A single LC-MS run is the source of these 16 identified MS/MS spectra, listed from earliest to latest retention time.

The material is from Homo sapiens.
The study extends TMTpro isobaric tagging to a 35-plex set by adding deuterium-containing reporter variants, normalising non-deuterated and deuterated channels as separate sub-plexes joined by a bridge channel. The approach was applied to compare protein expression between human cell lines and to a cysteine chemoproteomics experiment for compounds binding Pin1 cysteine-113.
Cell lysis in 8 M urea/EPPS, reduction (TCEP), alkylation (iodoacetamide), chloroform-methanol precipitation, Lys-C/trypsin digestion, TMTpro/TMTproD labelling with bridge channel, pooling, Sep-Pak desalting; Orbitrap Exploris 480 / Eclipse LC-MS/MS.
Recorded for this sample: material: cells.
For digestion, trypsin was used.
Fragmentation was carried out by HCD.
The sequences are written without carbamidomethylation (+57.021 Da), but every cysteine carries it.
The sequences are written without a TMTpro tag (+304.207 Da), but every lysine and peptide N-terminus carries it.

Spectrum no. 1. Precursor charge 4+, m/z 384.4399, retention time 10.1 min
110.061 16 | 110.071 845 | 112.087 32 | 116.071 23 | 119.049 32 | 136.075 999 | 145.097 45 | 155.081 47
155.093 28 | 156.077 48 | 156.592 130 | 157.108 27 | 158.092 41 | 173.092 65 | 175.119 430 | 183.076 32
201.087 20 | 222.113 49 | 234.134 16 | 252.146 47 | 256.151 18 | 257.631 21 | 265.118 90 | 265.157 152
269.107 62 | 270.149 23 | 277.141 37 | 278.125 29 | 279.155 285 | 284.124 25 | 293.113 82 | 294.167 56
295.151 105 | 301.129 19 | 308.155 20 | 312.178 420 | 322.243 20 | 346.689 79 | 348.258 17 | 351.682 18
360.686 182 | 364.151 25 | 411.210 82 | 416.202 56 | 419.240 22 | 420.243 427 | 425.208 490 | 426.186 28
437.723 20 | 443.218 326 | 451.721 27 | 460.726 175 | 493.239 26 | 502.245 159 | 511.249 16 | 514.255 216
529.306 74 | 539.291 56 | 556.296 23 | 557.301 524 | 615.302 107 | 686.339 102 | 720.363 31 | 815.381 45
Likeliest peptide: DHYEATAMHR [confident, 99%]
Assignments:
175.119  y1
312.178  y2
156.592  y2^2
443.218  y3
222.113  y3^2
514.255  y4
257.631  y4^2
615.302  y5
308.155  y5^2
686.339  y6
815.381  y7
420.243  b1
557.301  b2
279.155  b2^2
720.363  b3
360.686  b3^2
425.208  b4^2
460.726  b5^2
511.249  b6^2
157.108  y1-H2O
158.092  y1-NH3
294.167  y2-H2O
295.151  y2-NH3
539.291  b2-H2O
270.149  b2-H2O^2
351.682  b3-H2O^2
416.202  b4-H2O^2
451.721  b5-H2O^2
502.245  b6-H2O^2
529.306  a2
145.097  int. AT-CO
155.081  int. AT-H2O
173.092  int. AT
183.076  int. EA-H2O
201.087  int. EA
265.118  int. YE-CO
269.107  int. MH
293.113  int. YE
301.129  int. HY
364.151  int. YEA
110.071  imm H
112.087  imm R-NH3
136.075  imm Y

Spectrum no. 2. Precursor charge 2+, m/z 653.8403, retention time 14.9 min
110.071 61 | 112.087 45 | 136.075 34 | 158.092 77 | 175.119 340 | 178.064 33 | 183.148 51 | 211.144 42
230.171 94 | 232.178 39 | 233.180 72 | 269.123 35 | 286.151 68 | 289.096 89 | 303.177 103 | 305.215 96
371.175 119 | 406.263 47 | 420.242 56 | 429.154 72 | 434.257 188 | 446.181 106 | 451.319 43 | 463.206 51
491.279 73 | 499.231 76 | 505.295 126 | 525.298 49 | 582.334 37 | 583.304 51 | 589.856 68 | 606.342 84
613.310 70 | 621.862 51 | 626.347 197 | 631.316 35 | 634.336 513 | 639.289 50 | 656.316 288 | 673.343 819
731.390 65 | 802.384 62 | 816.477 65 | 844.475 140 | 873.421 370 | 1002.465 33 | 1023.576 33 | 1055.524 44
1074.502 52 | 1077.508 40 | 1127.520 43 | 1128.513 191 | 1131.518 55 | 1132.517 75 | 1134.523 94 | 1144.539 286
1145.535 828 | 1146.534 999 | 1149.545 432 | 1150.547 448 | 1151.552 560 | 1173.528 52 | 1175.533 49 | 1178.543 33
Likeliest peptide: EAEPLCQR [confident, 99%]
Assignments:
175.119  y1
303.177  y2
463.206  y3
673.343  y5
802.384  y6
873.421  y7
434.257  b1
505.295  b2
634.336  b3
731.390  b4
844.475  b5
158.092  y1-NH3
286.151  y2-NH3
446.181  y3-NH3
656.316  y5-NH3
406.263  a1
606.342  a3
816.477  a5
371.175  int. PLC
499.231  int. PLCQ
112.087  imm R-NH3
305.215  tag ion

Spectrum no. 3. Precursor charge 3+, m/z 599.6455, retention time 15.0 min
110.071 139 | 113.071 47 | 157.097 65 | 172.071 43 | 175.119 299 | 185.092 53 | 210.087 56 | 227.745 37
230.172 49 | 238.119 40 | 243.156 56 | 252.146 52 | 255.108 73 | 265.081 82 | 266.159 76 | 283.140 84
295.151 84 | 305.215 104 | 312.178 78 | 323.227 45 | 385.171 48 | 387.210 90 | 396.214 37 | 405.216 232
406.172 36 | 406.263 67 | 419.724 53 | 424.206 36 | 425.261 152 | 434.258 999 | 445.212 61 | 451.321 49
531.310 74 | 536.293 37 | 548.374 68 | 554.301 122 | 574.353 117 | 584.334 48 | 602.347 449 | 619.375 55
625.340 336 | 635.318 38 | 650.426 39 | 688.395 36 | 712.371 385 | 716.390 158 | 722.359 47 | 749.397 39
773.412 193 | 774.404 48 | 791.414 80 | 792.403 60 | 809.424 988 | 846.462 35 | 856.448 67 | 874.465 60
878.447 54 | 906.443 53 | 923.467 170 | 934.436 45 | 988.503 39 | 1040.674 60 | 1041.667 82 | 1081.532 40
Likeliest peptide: EPANGTNPSAELHR [confident, 99%]
Assignments:
175.119  y1
312.178  y2
425.261  y3
554.301  y4
625.340  y5
712.371  y6
809.424  y7
405.216  y7^2
923.467  y8
1081.532  y10
434.258  b1
531.310  b2
602.347  b3
716.390  b4
773.412  b5
874.465  b6
988.503  b7
295.151  y2-NH3
536.293  y4-H2O
791.414  y7-H2O
792.403  y7-NH3
396.214  y7-H2O^2
906.443  y8-NH3
584.334  b3-H2O
856.448  b6-H2O
406.263  a1
574.353  a3
688.395  a4
846.462  a6
157.097  int. PS-CO
172.071  int. NG
185.092  int. PS
283.140  int. PAN
385.171  int. PSAE
635.318  int. PSAELH
110.071  imm H
305.215  tag ion

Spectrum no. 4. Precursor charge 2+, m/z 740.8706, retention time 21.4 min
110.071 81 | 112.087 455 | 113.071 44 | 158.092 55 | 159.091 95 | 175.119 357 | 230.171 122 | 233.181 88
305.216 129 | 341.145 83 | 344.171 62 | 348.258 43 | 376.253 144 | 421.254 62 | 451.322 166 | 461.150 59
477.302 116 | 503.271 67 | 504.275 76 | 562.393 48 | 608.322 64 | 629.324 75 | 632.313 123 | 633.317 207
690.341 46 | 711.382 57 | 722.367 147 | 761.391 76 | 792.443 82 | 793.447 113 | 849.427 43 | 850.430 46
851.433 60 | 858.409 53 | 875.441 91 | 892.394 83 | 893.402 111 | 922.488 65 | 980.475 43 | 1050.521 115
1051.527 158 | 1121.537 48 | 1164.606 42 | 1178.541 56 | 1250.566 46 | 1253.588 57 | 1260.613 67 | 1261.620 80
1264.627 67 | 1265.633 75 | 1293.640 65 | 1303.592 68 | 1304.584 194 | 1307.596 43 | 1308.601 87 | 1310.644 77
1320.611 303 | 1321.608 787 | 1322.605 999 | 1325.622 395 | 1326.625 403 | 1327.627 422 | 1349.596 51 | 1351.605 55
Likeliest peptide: GVEGSDEAAWR [fairly confident, 90%]
Assignments:
175.119  y1
503.271  y4
632.313  y5
849.427  b6
158.092  y1-NH3
344.171  y2-NH3
112.087  imm R-NH3
159.091  imm W
305.216  tag ion
850.430  b6 iso1

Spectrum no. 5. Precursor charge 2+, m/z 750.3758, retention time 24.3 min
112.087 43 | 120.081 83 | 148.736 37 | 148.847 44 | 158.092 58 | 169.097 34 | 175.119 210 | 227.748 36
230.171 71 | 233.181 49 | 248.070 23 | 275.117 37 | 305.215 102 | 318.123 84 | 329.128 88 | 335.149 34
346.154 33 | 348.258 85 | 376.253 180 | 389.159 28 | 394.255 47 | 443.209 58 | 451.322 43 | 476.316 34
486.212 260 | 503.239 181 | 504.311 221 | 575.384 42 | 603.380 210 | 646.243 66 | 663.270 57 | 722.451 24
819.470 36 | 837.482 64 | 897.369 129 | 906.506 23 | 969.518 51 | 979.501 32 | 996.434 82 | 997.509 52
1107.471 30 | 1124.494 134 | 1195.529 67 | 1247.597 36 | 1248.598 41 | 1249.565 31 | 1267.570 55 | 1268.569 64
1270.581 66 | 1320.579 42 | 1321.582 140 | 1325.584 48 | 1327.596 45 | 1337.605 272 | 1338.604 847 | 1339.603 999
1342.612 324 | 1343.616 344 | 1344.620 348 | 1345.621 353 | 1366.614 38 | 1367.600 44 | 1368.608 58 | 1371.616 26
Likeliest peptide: AQVFSCPACR [confident, 99%]
Assignments:
175.119  y1
335.149  y2
503.239  y4
663.270  y5
897.369  y7
996.434  y8
1124.494  y9
376.253  b1
504.311  b2
603.380  b3
837.482  b5
997.509  b6
158.092  y1-NH3
318.123  y2-NH3
389.159  y3-NH3
486.212  y4-NH3
646.243  y5-NH3
1107.471  y9-NH3
819.470  b5-H2O
979.501  b6-H2O
348.258  a1
476.316  a2
575.384  a3
969.518  a6
329.128  int. CPA
112.087  imm R-NH3
120.081  imm F
305.215  tag ion

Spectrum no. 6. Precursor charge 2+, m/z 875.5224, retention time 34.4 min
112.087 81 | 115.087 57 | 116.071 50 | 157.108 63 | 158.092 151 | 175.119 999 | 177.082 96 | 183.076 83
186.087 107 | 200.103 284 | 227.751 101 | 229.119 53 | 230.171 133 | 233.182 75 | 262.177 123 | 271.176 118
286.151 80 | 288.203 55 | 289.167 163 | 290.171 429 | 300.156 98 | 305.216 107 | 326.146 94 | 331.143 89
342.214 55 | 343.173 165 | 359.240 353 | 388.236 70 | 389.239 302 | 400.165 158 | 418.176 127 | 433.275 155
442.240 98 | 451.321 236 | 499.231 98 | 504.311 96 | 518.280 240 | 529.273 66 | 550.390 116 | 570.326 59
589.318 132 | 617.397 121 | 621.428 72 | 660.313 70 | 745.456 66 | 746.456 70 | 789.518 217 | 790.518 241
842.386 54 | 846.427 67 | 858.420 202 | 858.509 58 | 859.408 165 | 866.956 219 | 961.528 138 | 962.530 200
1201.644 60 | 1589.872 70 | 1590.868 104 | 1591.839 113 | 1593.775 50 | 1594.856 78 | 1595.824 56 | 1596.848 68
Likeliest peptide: QALQTDPAAVK [fairly confident, 90%]
Assignments:
451.321  y1
550.390  y2
621.428  y3
789.518  y5
433.275  b1
504.311  b2
617.397  b3
745.456  b4
961.528  b6
305.216  tag ion

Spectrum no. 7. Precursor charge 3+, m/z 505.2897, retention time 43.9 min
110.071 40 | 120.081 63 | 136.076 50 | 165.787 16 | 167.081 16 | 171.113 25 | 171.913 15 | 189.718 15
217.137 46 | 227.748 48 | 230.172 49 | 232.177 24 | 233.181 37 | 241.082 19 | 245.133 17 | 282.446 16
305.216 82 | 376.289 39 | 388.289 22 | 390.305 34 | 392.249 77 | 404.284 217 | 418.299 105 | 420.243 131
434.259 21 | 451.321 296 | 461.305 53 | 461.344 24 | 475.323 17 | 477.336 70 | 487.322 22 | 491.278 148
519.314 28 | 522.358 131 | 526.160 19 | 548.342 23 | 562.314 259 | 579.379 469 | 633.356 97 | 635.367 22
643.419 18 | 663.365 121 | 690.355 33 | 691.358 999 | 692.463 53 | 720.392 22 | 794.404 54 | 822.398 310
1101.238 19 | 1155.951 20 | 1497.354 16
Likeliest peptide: DAAEMLGAK [confident, 99%]
Assignments:
451.321  y1
522.358  y2
579.379  y3
692.463  y4
420.243  b1
491.278  b2
562.314  b3
691.358  b4
822.398  b5
392.249  a1
663.365  a4
794.404  a5
171.113  int. LG
217.137  int. ML-CO
245.133  int. ML
305.216  tag ion

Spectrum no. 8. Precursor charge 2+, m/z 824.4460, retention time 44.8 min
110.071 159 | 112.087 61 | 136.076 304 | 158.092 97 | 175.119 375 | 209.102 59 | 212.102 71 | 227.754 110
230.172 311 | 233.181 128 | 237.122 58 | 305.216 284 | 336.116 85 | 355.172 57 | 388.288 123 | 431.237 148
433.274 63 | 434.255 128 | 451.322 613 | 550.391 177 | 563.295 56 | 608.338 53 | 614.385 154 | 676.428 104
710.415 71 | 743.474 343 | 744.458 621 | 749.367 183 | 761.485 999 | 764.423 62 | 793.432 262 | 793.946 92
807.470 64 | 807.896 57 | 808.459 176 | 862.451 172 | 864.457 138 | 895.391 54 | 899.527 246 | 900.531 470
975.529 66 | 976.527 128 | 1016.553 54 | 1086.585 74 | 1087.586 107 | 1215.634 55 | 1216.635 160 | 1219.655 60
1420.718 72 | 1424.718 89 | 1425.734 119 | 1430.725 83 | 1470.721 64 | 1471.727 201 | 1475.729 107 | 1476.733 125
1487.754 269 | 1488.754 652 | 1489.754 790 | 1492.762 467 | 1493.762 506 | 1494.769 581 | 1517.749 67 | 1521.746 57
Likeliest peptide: EEADLLLEQQR [fairly confident, 90%]
Assignments:
175.119  y1
431.237  y3
899.527  y7
434.255  b1
563.295  b2
749.367  b4
862.451  b5
975.529  b6
158.092  y1-NH3
112.087  imm R-NH3
305.216  tag ion

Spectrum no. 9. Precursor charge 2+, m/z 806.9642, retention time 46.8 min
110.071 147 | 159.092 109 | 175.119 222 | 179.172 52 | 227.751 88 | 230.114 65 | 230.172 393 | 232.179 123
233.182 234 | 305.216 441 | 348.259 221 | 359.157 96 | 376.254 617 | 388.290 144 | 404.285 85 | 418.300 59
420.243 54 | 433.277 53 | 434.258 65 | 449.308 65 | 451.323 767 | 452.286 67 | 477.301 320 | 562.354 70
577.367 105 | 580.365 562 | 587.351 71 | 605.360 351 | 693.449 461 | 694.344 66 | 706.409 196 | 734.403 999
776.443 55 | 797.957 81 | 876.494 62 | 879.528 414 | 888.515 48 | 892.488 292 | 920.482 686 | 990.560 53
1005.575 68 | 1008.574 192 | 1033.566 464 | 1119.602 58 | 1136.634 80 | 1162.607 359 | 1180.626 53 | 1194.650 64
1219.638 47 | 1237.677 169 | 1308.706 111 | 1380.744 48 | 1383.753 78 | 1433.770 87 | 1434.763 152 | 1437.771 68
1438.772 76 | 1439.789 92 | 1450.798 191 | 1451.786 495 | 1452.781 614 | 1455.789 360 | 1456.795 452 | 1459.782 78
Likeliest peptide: ATQEWLEK [confident, 99%]
Assignments:
451.323  y1
580.365  y2
693.449  y3
879.528  y4
1008.574  y5
1136.634  y6
1237.677  y7
376.254  b1
477.301  b2
605.360  b3
734.403  b4
920.482  b5
1033.566  b6
1162.607  b7
562.354  y2-H2O
990.560  y5-H2O
1119.602  y6-NH3
587.351  b3-H2O
348.259  a1
449.308  a2
577.367  a3
706.409  a4
892.488  a5
1005.575  a6
797.957  parent-H2O^2
230.114  int. TQ
359.157  int. TQE
159.092  imm W
305.216  tag ion

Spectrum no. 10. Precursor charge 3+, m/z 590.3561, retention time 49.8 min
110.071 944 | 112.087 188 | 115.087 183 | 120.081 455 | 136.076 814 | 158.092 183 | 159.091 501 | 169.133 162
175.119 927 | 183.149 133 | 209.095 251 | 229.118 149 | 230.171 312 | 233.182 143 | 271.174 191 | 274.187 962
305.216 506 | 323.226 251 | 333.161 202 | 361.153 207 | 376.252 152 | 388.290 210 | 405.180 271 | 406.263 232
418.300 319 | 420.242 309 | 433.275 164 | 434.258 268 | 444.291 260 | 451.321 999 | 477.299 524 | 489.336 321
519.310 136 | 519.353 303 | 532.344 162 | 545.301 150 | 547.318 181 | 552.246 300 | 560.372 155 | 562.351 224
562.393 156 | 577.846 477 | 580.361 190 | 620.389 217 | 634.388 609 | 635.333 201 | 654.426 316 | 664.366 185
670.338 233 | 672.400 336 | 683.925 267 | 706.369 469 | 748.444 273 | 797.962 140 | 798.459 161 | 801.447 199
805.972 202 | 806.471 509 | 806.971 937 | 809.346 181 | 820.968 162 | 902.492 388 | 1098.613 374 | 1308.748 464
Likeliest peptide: RPLPVTEGLVEVR [fairly confident, 90%]
Assignments:
175.119  y1
274.187  y2
672.400  y6
801.447  y7
902.492  y8
1098.613  y10
1308.748  y12
577.846  b8^2
634.388  b9^2
683.925  b10^2
748.444  b11^2
158.092  y1-NH3
271.174  b2-NH3^2
654.426  b3-NH3
112.087  imm R-NH3
305.216  tag ion

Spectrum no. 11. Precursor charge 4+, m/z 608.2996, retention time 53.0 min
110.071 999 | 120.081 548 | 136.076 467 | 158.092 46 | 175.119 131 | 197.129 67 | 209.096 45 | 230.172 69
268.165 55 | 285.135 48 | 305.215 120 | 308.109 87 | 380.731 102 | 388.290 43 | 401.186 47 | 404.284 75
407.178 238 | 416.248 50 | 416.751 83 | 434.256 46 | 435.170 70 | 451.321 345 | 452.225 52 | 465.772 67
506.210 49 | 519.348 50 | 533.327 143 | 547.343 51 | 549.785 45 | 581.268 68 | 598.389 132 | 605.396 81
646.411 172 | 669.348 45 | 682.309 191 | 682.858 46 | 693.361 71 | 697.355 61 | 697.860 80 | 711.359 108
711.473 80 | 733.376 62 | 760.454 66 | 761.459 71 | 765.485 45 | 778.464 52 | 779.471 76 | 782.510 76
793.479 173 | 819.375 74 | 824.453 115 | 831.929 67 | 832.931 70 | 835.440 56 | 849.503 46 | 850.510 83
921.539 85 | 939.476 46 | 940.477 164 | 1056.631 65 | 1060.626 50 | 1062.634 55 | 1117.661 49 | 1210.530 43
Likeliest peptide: VELFHYQDGAFHTEYNR [confident, 99%]
Assignments:
175.119  y1
452.225  y3
581.268  y4
682.309  y5
819.375  y6
404.284  b1
533.327  b2
646.411  b3
793.479  b4
465.772  b5^2
697.355  b9^2
158.092  y1-NH3
401.186  y6-H2O^2
765.485  a4
285.135  int. FH
110.071  imm H
120.081  imm F
136.076  imm Y
305.215  tag ion
697.860  b9^2 iso1

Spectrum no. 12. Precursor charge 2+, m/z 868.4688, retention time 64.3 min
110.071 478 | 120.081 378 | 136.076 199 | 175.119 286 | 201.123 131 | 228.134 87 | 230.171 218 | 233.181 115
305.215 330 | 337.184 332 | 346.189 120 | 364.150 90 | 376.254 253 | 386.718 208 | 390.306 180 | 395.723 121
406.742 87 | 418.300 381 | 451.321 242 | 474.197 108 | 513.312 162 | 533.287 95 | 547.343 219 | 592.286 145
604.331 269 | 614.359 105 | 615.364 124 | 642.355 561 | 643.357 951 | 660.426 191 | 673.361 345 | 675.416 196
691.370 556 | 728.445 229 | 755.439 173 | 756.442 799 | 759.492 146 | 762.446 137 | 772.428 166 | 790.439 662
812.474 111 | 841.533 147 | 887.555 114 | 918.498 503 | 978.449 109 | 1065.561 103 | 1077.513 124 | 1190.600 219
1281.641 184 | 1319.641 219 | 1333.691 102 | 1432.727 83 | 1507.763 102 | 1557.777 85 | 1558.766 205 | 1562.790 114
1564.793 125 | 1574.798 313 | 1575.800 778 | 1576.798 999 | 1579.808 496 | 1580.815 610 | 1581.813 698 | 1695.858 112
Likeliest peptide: LELVQQELGSCR [fairly confident, 90%]
Assignments:
175.119  y1
592.286  y5
418.300  b1
547.343  b2
660.426  b3
759.492  b4
887.555  b5
390.306  a1
305.215  tag ion

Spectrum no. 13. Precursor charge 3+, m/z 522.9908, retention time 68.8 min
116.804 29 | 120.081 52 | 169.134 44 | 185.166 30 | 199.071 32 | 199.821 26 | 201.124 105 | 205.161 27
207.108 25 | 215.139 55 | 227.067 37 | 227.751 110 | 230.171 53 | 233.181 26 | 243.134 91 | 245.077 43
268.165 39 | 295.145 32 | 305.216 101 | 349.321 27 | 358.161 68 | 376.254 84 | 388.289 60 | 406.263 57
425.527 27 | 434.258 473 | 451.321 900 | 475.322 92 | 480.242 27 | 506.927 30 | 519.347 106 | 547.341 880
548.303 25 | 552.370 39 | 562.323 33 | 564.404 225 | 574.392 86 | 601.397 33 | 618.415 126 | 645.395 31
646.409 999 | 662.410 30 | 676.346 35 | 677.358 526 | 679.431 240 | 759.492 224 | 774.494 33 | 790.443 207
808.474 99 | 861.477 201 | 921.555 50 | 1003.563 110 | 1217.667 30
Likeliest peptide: EIVLEDLK [confident, 99%]
Assignments:
451.321  y1
564.404  y2
679.431  y3
808.474  y4
921.555  y5
434.258  b1
547.341  b2
646.409  b3
759.492  b4
1003.563  b6
662.410  y3-NH3
406.263  a1
519.347  a2
618.415  a3
215.139  int. LE-CO
227.067  int. ED-H2O
243.134  int. LE
245.077  int. ED
358.161  int. LED
305.216  tag ion

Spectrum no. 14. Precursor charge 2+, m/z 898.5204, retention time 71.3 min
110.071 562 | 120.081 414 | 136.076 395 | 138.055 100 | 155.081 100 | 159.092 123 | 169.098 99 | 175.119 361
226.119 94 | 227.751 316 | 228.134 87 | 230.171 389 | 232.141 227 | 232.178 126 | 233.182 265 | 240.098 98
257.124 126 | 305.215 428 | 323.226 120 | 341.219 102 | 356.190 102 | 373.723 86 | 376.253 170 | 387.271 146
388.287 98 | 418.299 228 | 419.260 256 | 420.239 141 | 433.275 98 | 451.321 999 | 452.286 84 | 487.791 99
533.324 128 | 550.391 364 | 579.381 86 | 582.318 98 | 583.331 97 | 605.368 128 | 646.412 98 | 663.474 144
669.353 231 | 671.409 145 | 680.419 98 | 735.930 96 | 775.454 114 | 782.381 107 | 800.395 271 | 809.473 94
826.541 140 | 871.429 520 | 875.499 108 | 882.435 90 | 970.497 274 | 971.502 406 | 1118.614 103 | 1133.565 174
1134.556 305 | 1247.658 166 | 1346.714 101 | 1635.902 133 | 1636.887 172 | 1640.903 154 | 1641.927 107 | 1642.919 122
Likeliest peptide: NYSMAVYLVK [confident, 99%]
Assignments:
451.321  y1
550.391  y2
663.474  y3
826.541  y4
419.260  b1
582.318  b2
669.353  b3
800.395  b4
871.429  b5
970.497  b6
1133.565  b7
782.381  b4-H2O
136.076  imm Y
305.215  tag ion

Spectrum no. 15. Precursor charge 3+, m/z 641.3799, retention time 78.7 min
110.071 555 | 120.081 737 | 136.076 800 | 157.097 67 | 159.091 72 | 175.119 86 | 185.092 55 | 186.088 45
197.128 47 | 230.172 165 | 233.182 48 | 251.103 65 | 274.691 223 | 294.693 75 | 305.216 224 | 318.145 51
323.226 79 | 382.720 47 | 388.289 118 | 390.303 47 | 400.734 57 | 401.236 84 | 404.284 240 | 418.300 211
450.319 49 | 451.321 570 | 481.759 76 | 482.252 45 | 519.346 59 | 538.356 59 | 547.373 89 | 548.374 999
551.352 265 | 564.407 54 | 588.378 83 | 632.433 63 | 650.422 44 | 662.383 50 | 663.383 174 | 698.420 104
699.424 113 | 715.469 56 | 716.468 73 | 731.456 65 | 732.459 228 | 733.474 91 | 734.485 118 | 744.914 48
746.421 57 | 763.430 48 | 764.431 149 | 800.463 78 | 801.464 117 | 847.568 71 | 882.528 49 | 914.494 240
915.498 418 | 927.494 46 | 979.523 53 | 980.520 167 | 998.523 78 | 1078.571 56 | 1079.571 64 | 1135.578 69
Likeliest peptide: ITLTLFEPDHK [confident, 99%]
Assignments:
451.321  y1
588.378  y2
294.693  y2^2
800.463  y4
400.734  y4^2
418.300  b1
519.346  b2
632.433  b3
733.474  b4
715.469  b4-H2O
390.303  a1
110.071  imm H
120.081  imm F
305.216  tag ion

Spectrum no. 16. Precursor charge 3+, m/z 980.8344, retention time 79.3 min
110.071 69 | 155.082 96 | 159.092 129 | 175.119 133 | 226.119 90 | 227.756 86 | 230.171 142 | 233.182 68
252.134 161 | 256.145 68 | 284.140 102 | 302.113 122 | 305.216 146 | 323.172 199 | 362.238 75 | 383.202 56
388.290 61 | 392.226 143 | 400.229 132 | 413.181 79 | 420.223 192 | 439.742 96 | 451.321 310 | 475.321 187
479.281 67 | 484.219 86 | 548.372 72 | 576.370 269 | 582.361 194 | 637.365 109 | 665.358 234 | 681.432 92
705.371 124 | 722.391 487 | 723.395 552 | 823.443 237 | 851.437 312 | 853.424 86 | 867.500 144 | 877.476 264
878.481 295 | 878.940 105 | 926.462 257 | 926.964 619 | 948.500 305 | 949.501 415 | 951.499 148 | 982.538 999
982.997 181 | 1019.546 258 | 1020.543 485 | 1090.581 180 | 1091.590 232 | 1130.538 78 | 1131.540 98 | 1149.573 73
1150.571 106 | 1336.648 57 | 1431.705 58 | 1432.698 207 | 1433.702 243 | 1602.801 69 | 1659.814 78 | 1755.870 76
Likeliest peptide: GLTWDAAAPPGPAPWEAPEPPQPQR [confident, 99%]
Assignments:
175.119  y1
400.229  y3
722.391  y6
851.437  y7
1431.705  y12
362.238  b1
475.321  b2
576.370  b3
877.476  b5
948.500  b6
1019.546  b7
1090.581  b8
383.202  y3-NH3
705.371  y6-NH3
1131.540  y10-NH3
548.372  a3
226.119  int. GPA
252.134  int. PPG
323.172  int. PPQ
413.181  int. PWE
420.223  int. PPQP
484.219  int. APWE
159.092  imm W
305.216  tag ion
878.481  b5 iso1
1091.590  b8 iso1